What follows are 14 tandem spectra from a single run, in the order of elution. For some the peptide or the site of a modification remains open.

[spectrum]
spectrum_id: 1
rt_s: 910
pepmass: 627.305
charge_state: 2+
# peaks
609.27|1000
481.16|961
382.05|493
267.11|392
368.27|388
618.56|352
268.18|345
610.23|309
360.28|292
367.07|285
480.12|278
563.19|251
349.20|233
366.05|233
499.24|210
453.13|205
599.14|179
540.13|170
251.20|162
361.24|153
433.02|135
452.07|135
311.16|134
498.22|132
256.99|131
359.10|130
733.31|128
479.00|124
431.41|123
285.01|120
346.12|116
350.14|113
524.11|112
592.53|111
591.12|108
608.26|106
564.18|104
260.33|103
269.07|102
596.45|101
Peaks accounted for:
- y3 +AQK, 346.12
- y5 +HL, 596.45
- y6 +H, 733.31
- precursor-H2O^2, 618.56
Ranked matches: {"ENNYHHLAQK": 0.90}
Matched intensity: 8%; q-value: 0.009; Protein: Putative PTS system EIIBC component YbbF (ybbF, Q797S1)

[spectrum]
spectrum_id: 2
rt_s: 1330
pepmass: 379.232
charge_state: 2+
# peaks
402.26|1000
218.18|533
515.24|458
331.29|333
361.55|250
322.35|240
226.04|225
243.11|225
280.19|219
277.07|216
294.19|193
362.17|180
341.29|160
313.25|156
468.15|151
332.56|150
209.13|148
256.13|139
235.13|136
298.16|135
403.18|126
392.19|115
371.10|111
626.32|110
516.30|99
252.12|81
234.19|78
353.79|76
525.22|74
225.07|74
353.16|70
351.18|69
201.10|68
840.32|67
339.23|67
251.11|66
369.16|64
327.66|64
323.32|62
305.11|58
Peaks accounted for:
- y2 +AK, 218.18
- y3 +L, 331.29
- y4 +A, 402.26
- y5 +I, 515.24
- y6^2 +Q, 322.35
- b2 +NQ, 243.11
- y2-NH3, 201.10
- y3-H2O, 313.25
- b2-H2O, 225.07
- b2-NH3, 226.04
- b3-NH3, 339.23
- y4+i, 403.18
- y5+i, 516.30
Ranked matches: {"NQIALAK": 0.99}
Matched intensity: 53%; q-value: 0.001; Protein: Uncharacterized metal-dependent hydrolase YabD (yabD, P37545)

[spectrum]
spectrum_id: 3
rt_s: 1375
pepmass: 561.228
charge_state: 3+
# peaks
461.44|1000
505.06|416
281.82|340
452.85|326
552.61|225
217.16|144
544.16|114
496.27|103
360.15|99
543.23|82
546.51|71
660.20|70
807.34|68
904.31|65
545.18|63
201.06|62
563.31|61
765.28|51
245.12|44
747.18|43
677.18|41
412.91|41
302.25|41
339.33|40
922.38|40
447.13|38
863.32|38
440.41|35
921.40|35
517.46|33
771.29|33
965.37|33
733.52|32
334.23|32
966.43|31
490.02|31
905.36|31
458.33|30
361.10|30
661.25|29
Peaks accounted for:
- y4, 505.06
- y6 +HE, 771.29
- y12^2, 733.52
- b2 +TD, 217.16
Ranked matches: {"TDADDYVMHEDNEK": 0.60}

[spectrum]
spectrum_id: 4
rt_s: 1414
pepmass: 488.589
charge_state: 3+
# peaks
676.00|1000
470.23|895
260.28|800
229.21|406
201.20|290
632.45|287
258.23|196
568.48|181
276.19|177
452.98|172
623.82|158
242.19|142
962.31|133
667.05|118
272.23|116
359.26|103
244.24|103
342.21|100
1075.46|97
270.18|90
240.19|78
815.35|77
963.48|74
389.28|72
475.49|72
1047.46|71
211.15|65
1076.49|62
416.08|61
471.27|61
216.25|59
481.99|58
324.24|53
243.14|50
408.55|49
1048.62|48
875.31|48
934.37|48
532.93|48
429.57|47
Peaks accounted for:
- y2 +EK, 276.19
- y3 +I, 389.28
- y7^2, 475.49
- y8^2 +D, 532.93
- y9^2 +A, 568.48
- y10^2 +Q, 632.45
- y11^2 +S, 676.00
- b2 +IS, 201.20
- b9, 1075.46
- y11-H2O^2, 667.05
- y2-H2O or b5^2, 258.23
- b9+i, 1076.49
Ranked matches: {"ISQADREQFIEK": 0.99}
Matched intensity: 38%; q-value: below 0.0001; Protein: Oligopeptide transport system permease protein AppB (appB, P42062)

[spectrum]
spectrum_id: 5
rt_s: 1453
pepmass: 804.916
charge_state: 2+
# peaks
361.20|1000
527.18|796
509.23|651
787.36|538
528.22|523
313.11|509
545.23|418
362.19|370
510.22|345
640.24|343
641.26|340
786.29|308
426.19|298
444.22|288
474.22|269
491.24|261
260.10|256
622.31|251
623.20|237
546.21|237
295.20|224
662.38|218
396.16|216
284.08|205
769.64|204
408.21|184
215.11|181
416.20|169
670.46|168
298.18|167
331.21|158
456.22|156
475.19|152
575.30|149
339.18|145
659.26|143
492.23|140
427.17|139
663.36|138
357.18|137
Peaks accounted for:
- y6, 670.46
- y14^2, 769.64
- b3 +APD, 284.08
Ranked matches: {"APDLELKGDHGETVK": 0.60}

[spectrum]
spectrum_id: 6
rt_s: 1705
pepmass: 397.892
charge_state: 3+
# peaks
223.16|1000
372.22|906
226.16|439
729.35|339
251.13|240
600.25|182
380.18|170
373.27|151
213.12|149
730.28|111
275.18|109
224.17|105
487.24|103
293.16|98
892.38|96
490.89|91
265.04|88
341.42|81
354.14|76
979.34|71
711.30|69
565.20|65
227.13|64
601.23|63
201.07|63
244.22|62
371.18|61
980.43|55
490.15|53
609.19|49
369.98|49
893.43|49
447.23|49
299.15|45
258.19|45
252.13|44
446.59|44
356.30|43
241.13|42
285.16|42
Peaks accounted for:
- y2 +KK, 275.18
- y3 +P, 372.22
- y4 +D, 487.24
- y4^2, 244.22
- y5 +L, 600.25
- y6 +E, 729.35
- y7 +Y, 892.38
- y7^2, 447.23
- y8 +S, 979.34
- y8^2, 490.15
- b2 +VL, 213.12
- y2-NH3, 258.19
- y3-H2O, 354.14
- y6-H2O^2, 356.30
- y3+i, 373.27
- y5+i, 601.23
- y6+i, 730.28
- y7+i, 893.43
- y8+i, 980.43
Ranked matches: {"VLSYELDPKK": 0.99}
Matched intensity: 48%; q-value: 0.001

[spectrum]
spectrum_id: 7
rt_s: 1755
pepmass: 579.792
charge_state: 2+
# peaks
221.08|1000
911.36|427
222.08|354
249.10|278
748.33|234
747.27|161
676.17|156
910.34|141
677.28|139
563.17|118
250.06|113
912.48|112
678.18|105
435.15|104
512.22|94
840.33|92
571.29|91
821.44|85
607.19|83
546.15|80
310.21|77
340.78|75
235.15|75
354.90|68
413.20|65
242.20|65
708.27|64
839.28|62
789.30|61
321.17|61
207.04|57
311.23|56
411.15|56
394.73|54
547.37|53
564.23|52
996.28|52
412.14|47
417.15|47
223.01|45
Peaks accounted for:
- y3 +SSK, 321.17
- y4 +N, 435.15
- y5 +Q, 563.17
- y6 +L, 676.17
- y7 +A, 747.27
- y8 +Y, 910.34
- b2 +TF, 249.10
- y4-H2O, 417.15
- y5-NH3, 546.15
- a2, 221.08
- y5+i, 564.23
Ranked matches: {"TFYALQNSSK": 0.99}
Matched intensity: 43%; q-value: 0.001; Protein: Phage integrase (zpaO, S5DPV4)

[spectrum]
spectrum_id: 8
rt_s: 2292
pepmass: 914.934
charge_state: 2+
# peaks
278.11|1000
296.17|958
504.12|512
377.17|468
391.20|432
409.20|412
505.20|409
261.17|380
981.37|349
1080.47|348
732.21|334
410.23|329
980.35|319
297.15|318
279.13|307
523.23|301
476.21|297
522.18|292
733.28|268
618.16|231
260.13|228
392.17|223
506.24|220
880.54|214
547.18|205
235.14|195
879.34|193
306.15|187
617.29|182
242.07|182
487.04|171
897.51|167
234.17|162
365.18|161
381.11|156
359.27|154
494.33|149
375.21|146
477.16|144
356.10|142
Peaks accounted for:
- y3 +VMK, 377.17
- y4 +V, 476.21
- y8, 879.34
- y9 +T, 980.35
- b3 +SAM[+15.9949], 306.15
- y2-H2O, 260.13
- b4-H2O, 375.21
- a4, 365.18
- y2 or a3, 278.11
- y5 or b6-H2O, 547.18
- y7 or b8-H2O, 732.21
Ranked matches: {"SAM[+15.9949]SGDGQVTFGQAVVMK": 0.90}
Matched intensity: 30%; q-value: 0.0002; Protein: ATP-dependent protease subunit ClpQ (clpQ, P39070)

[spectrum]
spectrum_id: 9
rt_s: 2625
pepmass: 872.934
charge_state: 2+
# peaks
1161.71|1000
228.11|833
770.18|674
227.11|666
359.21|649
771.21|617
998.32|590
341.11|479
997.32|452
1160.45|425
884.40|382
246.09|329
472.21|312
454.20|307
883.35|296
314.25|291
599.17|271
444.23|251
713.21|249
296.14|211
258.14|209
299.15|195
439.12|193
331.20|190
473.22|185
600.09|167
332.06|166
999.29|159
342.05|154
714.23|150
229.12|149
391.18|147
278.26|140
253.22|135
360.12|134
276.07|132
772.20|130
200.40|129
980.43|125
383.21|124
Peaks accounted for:
- y2 +EK, 276.07
- y3 +Y, 439.12
- y4 +C[+57.0215], 599.17
- y5 +N, 713.21
- y6 +G, 770.18
- y7 +L, 883.35
- y8 +N, 997.32
- y9 +Y, 1160.45
- b2 +LI, 227.11
- b3 +S, 314.25
- b5 +SA, 472.21
- y2-H2O, 258.14
- y8-NH3, 980.43
- b3-H2O, 296.14
- b4-H2O, 383.21
- b5-H2O, 454.20
- a5, 444.23
- y5+i, 714.23
Ranked matches: {"LISSALYNLGNC[+57.0215]YEK": 0.99}
Matched intensity: 43%; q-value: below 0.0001; Protein: Response regulator aspartate phosphatase A (rapA, Q00828)

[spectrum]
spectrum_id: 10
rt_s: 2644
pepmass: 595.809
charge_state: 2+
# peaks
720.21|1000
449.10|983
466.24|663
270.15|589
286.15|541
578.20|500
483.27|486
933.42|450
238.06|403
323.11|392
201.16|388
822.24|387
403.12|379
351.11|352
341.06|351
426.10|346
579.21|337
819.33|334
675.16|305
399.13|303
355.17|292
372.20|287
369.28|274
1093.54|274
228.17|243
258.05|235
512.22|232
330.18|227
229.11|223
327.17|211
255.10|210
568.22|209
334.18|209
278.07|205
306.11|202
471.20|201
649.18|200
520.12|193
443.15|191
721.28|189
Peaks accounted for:
- y2 +MK, 278.07
- y4 +EL, 520.12
- y5 +E, 649.18
- y6 +A, 720.21
- y7 +V, 819.33
- y8 +N, 933.42
- b3 +SGL, 258.05
- b4 +N, 372.20
- b5 +V, 471.20
- b4-NH3, 355.17
- a5, 443.15
- y6+i, 721.28
Ranked matches: {"SGLNVAEELMK": 0.99}
Matched intensity: 27%; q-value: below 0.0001; Protein: Uncharacterized transcriptional regulatory protein YvfU (yvfU, O07019)

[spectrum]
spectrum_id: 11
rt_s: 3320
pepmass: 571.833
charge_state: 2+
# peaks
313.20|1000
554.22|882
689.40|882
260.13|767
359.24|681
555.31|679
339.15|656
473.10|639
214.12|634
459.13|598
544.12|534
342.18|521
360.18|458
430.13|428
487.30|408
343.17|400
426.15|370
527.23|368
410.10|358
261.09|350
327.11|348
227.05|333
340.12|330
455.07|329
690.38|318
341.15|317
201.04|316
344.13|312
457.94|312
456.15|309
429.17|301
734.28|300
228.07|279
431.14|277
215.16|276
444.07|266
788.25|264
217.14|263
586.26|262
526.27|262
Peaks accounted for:
- y2 +IK, 260.13
- y3 +V, 359.24
- y4 +Q, 487.30
- y5 +V, 586.26
- b3 +[-17.0265]-QVQ, 339.15
- b4 +A, 410.10
Ranked matches: {"[-17.0265]-QVQAFVQVIK": 0.99}
Matched intensity: 18%; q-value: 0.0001; Protein: Uncharacterized HTH-type transcriptional regulator YkuM (ykuM, O34827)

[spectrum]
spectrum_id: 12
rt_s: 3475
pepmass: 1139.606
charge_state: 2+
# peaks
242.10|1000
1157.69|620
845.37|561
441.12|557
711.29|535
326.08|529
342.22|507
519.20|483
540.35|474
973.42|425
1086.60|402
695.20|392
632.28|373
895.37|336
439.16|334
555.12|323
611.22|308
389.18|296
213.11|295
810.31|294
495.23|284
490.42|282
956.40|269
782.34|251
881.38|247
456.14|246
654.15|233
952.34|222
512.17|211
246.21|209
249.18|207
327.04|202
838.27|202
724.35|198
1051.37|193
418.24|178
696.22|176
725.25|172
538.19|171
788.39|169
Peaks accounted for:
- y4, 495.23
- y6 +SI, 695.20
- y9 +TGV, 952.34
- y17^2, 895.37
- b2 +IQ, 242.10
- b3 +F, 389.18
- b4 +T, 490.42
- y6+i, 696.22
Ranked matches: {"IQFTPDLLPSDVTGVSIYNAK": 0.90}
Matched intensity: 22%; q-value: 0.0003; Protein: Uncharacterized protein YeaC (yeaC, P94474)

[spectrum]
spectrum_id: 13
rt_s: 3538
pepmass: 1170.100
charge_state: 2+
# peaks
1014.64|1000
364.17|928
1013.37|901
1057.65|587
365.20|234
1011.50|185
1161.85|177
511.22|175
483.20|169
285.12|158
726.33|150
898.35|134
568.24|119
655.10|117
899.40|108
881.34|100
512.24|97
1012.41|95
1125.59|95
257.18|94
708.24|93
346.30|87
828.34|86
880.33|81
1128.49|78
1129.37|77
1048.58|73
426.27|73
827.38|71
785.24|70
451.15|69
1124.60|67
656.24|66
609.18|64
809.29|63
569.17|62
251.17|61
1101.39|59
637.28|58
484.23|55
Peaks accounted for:
- y3 +YLR, 451.15
- y5 +SA, 609.18
- y8 +PFC[+57.0215], 1013.37
- y9 +D, 1128.49
- b3 +ILH, 364.17
- b4 +F, 511.22
- b5 +G, 568.24
- b7 +SA, 726.33
- b8 +T, 827.38
- b10 +AL, 1011.50
- b11 +L, 1124.60
- b3-H2O, 346.30
- b6-H2O, 637.28
- b7-H2O, 708.24
- b8-H2O, 809.29
- b9-H2O, 880.33
- b9-NH3, 881.34
- a4, 483.20
- b9 or y7-H2O, 898.35
- precursor-NH3^2, 1161.85
- b3+i, 365.20
- b10+i, 1012.41
Ranked matches: {"ILHFGSATALLSDPFC[+57.0215]SAYLR": 0.99}
Matched intensity: 58%; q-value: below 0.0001; Protein: Uncharacterized sugar kinase YdjE (ydjE, O34768)

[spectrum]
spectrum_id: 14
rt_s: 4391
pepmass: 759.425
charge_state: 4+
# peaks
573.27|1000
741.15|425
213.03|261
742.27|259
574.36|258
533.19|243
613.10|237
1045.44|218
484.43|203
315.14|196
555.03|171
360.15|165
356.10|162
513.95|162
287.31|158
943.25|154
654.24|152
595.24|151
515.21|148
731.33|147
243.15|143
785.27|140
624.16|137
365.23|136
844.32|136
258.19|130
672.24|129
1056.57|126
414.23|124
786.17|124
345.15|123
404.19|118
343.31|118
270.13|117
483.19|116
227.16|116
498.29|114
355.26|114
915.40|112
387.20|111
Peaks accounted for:
- y5, 573.27
- y5^2, 287.31
- y6 +V, 672.24
- y7 +L, 785.27
- b8, 844.32
- b9 +V, 943.25
- b10 +I, 1056.57
- y6-H2O, 654.24
- a9, 915.40
- y5+i, 574.36
Ranked matches: {"ATTVENLDVIPATIQLAGAEIELVPTISR": 0.90}
Matched intensity: 32%; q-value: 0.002; Protein: Sporulation initiation inhibitor protein Soj (soj, P37522)

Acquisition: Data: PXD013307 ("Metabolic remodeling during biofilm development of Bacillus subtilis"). Sample from Bacillus subtilis subsp. subtilis NCIB 3610 = ATCC 6051 = DSM 10. Experimental condition: strain: NCIB 3610; material: pellicle biofilm cells; time: 32 h. Digested with trypsin. Fragmentation = HCD. Expect fragment mass errors of up to 0.5 m/z.